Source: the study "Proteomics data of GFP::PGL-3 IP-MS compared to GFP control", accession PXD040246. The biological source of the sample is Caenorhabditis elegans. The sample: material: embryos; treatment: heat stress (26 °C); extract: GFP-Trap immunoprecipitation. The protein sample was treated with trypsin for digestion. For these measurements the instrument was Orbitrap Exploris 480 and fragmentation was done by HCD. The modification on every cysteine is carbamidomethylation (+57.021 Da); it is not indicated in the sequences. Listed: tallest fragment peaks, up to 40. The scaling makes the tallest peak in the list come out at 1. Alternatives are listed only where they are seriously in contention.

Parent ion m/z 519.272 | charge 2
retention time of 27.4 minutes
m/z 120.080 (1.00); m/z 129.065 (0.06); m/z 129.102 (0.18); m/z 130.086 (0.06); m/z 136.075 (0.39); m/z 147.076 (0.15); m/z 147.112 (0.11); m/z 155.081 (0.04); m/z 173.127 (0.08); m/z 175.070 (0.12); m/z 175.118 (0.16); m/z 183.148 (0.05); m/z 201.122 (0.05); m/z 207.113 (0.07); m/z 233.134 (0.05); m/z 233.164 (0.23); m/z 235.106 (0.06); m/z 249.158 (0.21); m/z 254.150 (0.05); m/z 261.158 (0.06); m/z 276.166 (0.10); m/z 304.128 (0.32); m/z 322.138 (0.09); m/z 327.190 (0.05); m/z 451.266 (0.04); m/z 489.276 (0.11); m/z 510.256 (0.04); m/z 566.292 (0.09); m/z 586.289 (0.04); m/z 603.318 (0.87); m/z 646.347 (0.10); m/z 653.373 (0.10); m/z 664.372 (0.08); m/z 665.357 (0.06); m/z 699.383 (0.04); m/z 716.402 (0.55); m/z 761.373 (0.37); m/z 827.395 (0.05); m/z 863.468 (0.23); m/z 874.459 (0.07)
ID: SSFINNVTR
How sure: 0.99
Next best: none close
Matched intensity: 65% | Protein match: Nucleolar GTP-binding protein 1 (nog-1, O44411) | Protein positions: 183-191 | Stretches of unproven order: N6-V7
Identified fragments:
mz,ion
120.08,F immonium
603.32,y5
716.40,y6
304.13,b3-H2O
863.47,y7
233.16,internal FI-CO
175.12,y1
147.08,a2
175.07,b2
489.28,y4
276.17,y2
322.14,b3
173.13,internal VT-CO
207.11,internal SF-CO
235.11,internal SF
261.16,internal FI
201.12,internal VT
586.29,y5-NH3